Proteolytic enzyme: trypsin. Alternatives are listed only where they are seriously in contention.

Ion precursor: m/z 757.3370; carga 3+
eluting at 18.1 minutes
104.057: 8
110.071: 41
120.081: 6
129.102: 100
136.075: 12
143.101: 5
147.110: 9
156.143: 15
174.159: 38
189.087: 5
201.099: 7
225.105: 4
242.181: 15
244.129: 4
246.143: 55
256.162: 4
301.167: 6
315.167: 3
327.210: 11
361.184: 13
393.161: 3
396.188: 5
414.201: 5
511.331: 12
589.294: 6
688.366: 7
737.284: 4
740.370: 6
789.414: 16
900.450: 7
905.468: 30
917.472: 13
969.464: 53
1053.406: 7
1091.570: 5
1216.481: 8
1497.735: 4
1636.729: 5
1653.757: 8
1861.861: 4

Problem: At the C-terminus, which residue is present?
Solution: Residue: arginine (R).

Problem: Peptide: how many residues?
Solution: 19 residues long.

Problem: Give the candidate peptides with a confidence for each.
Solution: MNFSHGSYEYHQTVLDN[+0.9840]AR
Conf.: probable, 90%
Other contenders: none

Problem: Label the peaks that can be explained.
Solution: H immonium 110.071, y7 789.414, y3 361.184, y8 917.472, Y immonium 136.075, y14 1653.757, b10 1216.481, b9 1053.406, y6 688.366, y8-NH3 900.450, y5 589.294, F immonium 120.081, y14-NH3 1636.729, b3 393.161

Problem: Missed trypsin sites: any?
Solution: None present.

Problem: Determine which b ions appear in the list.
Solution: b3, b9 and b10.

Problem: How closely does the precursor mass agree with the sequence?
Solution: The calculated m/z is 757.3359, so the error is +1.5 ppm.